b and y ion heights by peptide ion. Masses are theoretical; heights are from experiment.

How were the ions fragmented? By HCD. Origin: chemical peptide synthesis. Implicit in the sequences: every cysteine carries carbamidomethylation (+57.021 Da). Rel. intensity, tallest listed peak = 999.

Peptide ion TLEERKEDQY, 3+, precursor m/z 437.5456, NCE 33
548.749|999 = y8++; 182.081|839 = y1; 215.139|749 = b2; 605.291|629 = y9++;
484.228|240 = y7++; 501.249|180 = b8++; 310.140|110 = y2; 419.706|70 = y6++;
443.735|50 = b7++; 565.278|50 = b9++; 344.182|40 = b3; 315.166|30 = b5++;
757.420|30 = b6; 838.405|30 = y6; 967.448|30 = y7; 425.167|20 = y3;
629.325|20 = b5; 682.304|20 = y5; 1001.490|20 = b8; 1096.491|20 = y8;
379.214|10 = b6++

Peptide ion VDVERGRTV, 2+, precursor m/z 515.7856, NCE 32
466.251|999 = y8++; 408.738|759 = y7++; 359.204|180 = y6++; 294.682|100 = y5++;
215.103|80 = b2; 406.722|70 = b7++; 432.257|50 = y4; 457.246|40 = b8++;
219.134|20 = y2; 599.315|20 = b5; 118.086|10 = y1; 314.171|10 = b3

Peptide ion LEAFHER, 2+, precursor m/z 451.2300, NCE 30
659.326|999 = y5; 788.369|460 = y6; 243.134|430 = b2; 175.119|370 = y1;
588.289|350 = y4; 441.220|260 = y3; 330.167|210 = y5++; 394.688|150 = y6++;
314.171|110 = b3; 304.162|80 = y2; 294.648|70 = y4++

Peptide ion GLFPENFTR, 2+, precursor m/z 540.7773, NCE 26
763.373|999 = y6; 382.190|899 = y6++; 455.725|609 = y7++; 910.442|120 = y7;
171.113|110 = b2; 318.181|90 = b3; 666.321|70 = y5; 537.278|60 = y4;
423.235|10 = y3

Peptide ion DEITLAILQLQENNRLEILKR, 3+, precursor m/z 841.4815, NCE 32
976.076|999 = y16++; 884.015|659 = y14++; 940.557|659 = y15++; 245.077|629 = b2;
1083.142|619 = y18++; 1032.618|440 = y17++; 827.473|340 = y13++; 459.209|220 = b4;
175.119|200 = y1; 763.444|180 = y12++; 358.161|160 = b3; 643.330|130 = b6;
706.902|110 = y11++; 1139.684|100 = y19++; 529.382|50 = y4; 578.352|50 = y9++;
642.873|50 = y10++; 572.293|40 = b5; 756.414|40 = b7; 416.298|10 = y3;
521.330|10 = y8++; 771.509|10 = y6

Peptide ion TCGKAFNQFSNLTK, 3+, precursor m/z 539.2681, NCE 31
677.859|999 = y12++; 709.388|780 = y6; 562.320|718 = y5; 757.875|578 = y13++;
262.086|359 = b2; 248.160|281 = y2; 837.446|203 = y7; 147.113|156 = y1;
665.308|156 = b6; 1169.595|140 = y10; 475.287|125 = y4; 779.350|125 = b7;
951.489|125 = y8; 361.245|94 = y3; 390.179|94 = b7++; 454.208|94 = b8++;
1098.558|94 = y9; 907.409|78 = b8; 649.349|47 = y11++; 333.157|31 = b6++;
355.198|31 = y6++; 518.239|31 = b5

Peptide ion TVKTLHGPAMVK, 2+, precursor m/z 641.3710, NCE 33
541.313|999 = y10++; 602.333|859 = y6; 739.392|859 = y7; 953.524|819 = y9;
147.113|599 = y1; 1081.619|450 = y10; 852.476|390 = y8; 246.181|340 = y2;
545.312|300 = y5; 201.123|260 = b2; 680.409|250 = b6; 430.266|240 = b4;
1036.561|220 = b10; 453.264|170 = b9++; 1135.629|160 = b11; 518.784|150 = b10++;
377.222|140 = y3; 905.520|130 = b9; 477.265|100 = y9++; 590.847|100 = y11++;
543.350|90 = b5; 568.318|80 = b11++; 737.430|80 = b7; 329.218|70 = b3;
370.200|70 = y7++; 448.259|40 = y4

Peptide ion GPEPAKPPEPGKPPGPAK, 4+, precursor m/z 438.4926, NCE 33
586.327|999 = y12++; 566.330|929 = y6; 155.081|809 = b2; 424.753|649 = y9++;
848.499|370 = y9; 489.949|360 = y15+++; 283.668|310 = y6++; 469.277|280 = y5;
284.124|260 = b3; 751.446|130 = y8; 147.113|110 = y1; 650.375|100 = y13++;
372.224|90 = y4; 537.801|80 = y11++; 685.893|70 = y14++; 315.203|60 = y3;
391.221|60 = y12+++; 283.504|50 = y9+++; 734.420|50 = y15++; 694.425|40 = y7;
1074.594|40 = y11; 218.150|20 = y2; 347.716|20 = y7++; 376.227|20 = y8++;
387.711|20 = b8++; 433.919|20 = y13+++; 580.309|20 = b6; 677.362|20 = b7;
774.414|20 = b8; 903.457|20 = b9; 977.541|20 = y10; 235.142|10 = y5++;
339.184|10 = b7++; 381.177|10 = b4; 1171.647|10 = y12

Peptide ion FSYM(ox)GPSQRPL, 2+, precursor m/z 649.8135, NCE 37
754.421|999 = y7; 697.399|310 = y6; 901.456|170 = y8; 229.155|90 = y2;
235.108|90 = b2; 385.256|90 = y3; 600.346|80 = y5; 132.102|50 = y1;
349.203|50 = y6++; 513.314|50 = y4; 1064.519|50 = y9; 451.232|40 = y8++;
398.171|30 = b3; 1151.551|30 = y10; 545.206|10 = b4

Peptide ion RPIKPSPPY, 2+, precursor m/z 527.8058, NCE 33
376.187|999 = y3; 279.134|420 = y2; 296.700|300 = b5++; 388.742|230 = b7++;
679.425|210 = b6; 495.340|160 = b4; 367.245|120 = b3; 592.393|120 = b5;
437.269|110 = b8++; 340.216|50 = b6++; 776.478|50 = b7; 560.271|40 = y5;
254.161|30 = b2; 898.503|30 = y8; 182.081|20 = y1; 463.219|20 = y4;
688.366|20 = y6

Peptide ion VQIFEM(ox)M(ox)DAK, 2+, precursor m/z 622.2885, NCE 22
228.134|999 = b2; 1016.443|901 = y8; 903.359|588 = y7; 341.218|274 = b3;
508.725|157 = y8++; 572.754|157 = y9++; 756.290|157 = y6; 218.150|59 = y2;
627.248|59 = y5; 147.113|39 = y1; 488.287|39 = b4; 452.183|20 = y7++;
617.329|20 = b5; 1026.427|20 = b8; 1097.464|20 = b9

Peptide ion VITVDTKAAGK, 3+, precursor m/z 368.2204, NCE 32
690.378|999 = y7; 346.208|440 = y4; 575.351|320 = y6; 789.446|220 = y8;
204.134|200 = y2; 275.171|190 = y3; 474.303|170 = y5; 395.227|130 = y8++;
345.693|120 = y7++; 288.179|100 = y6++; 213.160|90 = b2; 890.494|90 = y9;
147.113|70 = y1; 445.751|70 = y9++; 138.089|20 = y3++